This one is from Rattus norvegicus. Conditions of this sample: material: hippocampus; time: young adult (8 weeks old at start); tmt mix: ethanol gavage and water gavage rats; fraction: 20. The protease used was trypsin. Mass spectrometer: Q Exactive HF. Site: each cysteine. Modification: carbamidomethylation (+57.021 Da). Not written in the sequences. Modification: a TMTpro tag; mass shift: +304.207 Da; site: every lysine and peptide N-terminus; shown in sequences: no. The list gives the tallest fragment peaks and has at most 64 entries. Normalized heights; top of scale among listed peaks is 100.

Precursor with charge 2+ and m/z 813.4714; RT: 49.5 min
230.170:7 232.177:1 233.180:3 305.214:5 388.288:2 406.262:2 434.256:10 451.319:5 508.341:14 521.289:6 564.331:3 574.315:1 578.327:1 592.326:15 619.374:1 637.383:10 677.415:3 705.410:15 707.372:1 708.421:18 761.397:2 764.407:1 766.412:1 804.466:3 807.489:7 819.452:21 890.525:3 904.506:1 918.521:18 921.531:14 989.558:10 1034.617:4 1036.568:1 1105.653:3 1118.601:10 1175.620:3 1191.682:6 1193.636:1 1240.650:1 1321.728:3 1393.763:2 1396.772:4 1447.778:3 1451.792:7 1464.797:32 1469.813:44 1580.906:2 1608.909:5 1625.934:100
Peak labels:
305.214,cleaved tag
406.262,a1
434.256,b1
451.319,y1
508.341,y2
521.289,b2
564.331,a3
574.315,b3-H2O
592.326,b3
619.374,y3-H2O
637.383,y3
677.415,a4
705.410,b4
708.421,y4
804.466,prec-H2O^2
807.489,y5
819.452,b5
890.525,a6
904.506,y6-NH3
918.521,b6
921.531,y6
989.558,b7
1034.617,y7
1105.653,y8
1118.601,b8
1175.620,b9
1625.934,prec
Assignment: ESAINVAEGK
Confidence in the match: 99%
Not ruled out: nothing close
Modifications: only the fixed ones | Formula: C58[13C]14H122N14[15N]4O23 | Precursor mass error: +0.1 ppm | Intensity explained: 70% | Cleavages seen: 9 of 9 | Taxon: Rattus norvegicus | Neutral mass: 1624.928 Da | Residues the ladder does not order: none